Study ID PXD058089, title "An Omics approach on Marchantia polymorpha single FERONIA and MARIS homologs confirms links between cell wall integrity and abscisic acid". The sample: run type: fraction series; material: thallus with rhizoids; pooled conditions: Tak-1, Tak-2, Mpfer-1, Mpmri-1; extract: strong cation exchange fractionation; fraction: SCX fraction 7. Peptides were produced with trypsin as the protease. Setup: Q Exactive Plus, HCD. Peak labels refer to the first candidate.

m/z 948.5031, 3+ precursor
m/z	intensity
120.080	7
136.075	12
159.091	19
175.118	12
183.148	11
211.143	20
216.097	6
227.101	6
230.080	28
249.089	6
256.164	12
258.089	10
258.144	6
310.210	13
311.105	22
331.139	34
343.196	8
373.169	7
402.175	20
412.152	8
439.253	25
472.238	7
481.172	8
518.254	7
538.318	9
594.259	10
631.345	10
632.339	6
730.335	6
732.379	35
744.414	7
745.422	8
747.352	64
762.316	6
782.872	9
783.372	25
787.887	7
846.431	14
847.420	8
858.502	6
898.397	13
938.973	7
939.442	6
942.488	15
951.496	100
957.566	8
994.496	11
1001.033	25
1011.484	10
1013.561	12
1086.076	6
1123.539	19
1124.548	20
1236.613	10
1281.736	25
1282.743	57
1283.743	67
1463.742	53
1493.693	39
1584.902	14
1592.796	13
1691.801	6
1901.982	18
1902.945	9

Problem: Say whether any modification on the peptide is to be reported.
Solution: Modifications to report: none.

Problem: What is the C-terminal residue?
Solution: That is arginine (R).

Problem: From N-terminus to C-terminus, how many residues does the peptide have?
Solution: Residue count: 27.

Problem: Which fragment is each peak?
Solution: y17++ 951.496, y13 1463.742, y13++ 732.379, PIVE internal 439.253, y18++ 1001.033, y7 783.372, y17 1901.982, b10 942.488, y15++ 846.431, y14 1592.796, LVP internal 310.210, y8 898.397, y1 175.118, b3 256.164, y9 1011.484, b4 343.196, DSGL internal 373.169, y14-H2O++ 787.887, SGL internal 258.144, b8 730.335, y20++ 1086.076

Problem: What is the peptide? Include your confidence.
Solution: {"AAISQDSGLVPIVEPEILLDGEHGIDR": "90%"}

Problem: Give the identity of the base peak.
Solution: Peak m/z 951.496 -> y17++: the last 17 residues (PIVEPEILLDGEHGIDR), charge 2+.